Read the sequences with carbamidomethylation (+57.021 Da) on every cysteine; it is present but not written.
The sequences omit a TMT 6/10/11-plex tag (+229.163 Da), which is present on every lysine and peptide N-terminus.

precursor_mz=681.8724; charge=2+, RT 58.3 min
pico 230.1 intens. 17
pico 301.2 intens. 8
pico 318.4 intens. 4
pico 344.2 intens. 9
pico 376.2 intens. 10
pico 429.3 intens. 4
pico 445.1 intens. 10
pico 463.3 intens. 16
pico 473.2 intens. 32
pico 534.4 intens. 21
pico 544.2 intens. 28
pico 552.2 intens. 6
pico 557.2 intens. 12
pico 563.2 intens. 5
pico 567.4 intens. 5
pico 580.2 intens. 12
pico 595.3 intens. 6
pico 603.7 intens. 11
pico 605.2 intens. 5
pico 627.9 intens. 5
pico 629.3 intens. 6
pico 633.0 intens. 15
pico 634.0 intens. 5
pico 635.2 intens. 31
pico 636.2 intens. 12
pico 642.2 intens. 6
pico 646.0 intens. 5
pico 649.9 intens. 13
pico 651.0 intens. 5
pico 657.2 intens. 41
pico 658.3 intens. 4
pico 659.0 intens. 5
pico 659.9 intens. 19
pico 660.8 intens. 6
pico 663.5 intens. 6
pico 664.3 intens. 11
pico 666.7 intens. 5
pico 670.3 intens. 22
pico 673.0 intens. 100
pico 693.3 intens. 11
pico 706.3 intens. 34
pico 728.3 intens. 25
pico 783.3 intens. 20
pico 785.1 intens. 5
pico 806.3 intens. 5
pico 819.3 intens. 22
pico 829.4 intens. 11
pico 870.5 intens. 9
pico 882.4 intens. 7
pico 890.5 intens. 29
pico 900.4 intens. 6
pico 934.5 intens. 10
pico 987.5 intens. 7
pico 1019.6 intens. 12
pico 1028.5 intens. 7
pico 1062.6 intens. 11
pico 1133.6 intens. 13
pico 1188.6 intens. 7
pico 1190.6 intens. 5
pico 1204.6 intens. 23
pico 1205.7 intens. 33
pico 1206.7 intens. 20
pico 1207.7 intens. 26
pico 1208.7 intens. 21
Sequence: AQQIISGTCR, 0.99
Calculated monoisotopic mass: 1361.7288 Da | Matched intensity: 26% | Bond coverage: 8 of 9 | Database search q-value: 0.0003 | From protein: Calpain-type cysteine protease ADL1 (PAPYR_1126, A0ABQ8V085) | Position in protein: 2061-2070 | Protein's organism: Paratrimastix pyriformis
Explained peaks:
m/z 301.2: b1
m/z 429.3: b2
m/z 557.2: b3
m/z 563.2: y5-NH3
m/z 580.2: y5
m/z 670.3: b4
m/z 673.0: parent-H2O++
m/z 693.3: y6
m/z 783.3: b5
m/z 806.3: y7
m/z 870.5: b6
m/z 934.5: y8
m/z 1028.5: b8
m/z 1062.6: y9
m/z 1188.6: b9

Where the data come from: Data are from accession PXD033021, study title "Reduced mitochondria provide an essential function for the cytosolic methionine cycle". The sample derives from Paratrimastix pyriformis. Proteins were cut into peptides with trypsin. Acquired on Orbitrap Fusion with CID. Fragment tolerance: 0.5 m/z.